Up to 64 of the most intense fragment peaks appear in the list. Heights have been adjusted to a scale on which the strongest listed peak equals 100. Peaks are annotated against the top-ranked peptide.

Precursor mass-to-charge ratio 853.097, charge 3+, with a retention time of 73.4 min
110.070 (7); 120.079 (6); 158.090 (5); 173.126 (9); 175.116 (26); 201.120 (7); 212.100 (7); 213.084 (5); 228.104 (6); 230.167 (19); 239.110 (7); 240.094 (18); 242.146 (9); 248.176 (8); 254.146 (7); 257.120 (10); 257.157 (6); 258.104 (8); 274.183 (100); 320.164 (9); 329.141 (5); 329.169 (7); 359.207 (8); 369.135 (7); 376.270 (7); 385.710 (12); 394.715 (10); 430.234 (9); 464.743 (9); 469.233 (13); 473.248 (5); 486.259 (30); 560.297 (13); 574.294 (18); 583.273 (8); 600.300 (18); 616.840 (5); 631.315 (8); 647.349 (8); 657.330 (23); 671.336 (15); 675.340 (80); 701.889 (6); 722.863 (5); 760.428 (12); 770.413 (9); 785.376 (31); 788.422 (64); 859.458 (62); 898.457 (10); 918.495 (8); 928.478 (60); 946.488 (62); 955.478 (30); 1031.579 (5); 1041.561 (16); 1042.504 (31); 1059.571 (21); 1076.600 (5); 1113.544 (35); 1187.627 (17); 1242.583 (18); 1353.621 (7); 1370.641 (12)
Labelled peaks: 175.116: y1 +R, 274.183: y2 +V, 486.259: y4 +PD, 600.300: y5 +N, 671.336: y6 +A, 785.376: y7 +N, 898.457: y8 +L, 955.478: y9 +G, 1042.504: y10 +S, 1113.544: y11 +A, 1242.583: y12 +E, 1370.641: y13 +Q, 359.207: b1 +[+229.1629]-E, 473.248: b3 +GG, 574.294: b4 +T, 675.340: b5 +T, 788.422: b6 +L, 859.458: b7 +A, 946.488: b8 +S, 1059.571: b9 +L, 1187.627: b10 +Q, 158.090: y1-NH3, 257.157: y2-NH3, 469.233: y4-NH3, 583.273: y5-NH3, 1353.621: y13-NH3, 657.330: b5-H2O, 770.413: b6-H2O, 928.478: b8-H2O, 1041.561: b9-H2O, 647.349: a5, 760.428: a6, 918.495: a8, 1031.579: a9, 173.126: internal SL-CO, 201.120: internal SL, 212.100: internal NP, 213.084: internal PD, 240.094: internal QE-H2O, 242.146: internal LQ, 257.120: internal QQ, 258.104: internal QE, 329.141: internal QEA, 230.167: tag ion
Assignment: [+229.1629]-EGGTTLASLQQEASGLNANPDVR [0.99]
Formula: C103[13C]4H178N31[15N]O40 | Calculated monoisotopic mass: 2556.2983 Da | Share of listed intensity explained: 86% | Bonds covered: 20 of 22

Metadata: The sample was obtained from Mus musculus. Proteolysis was carried out with trypsin. Mass spectrometer Orbitrap Exploris 240, fragmentation HCD.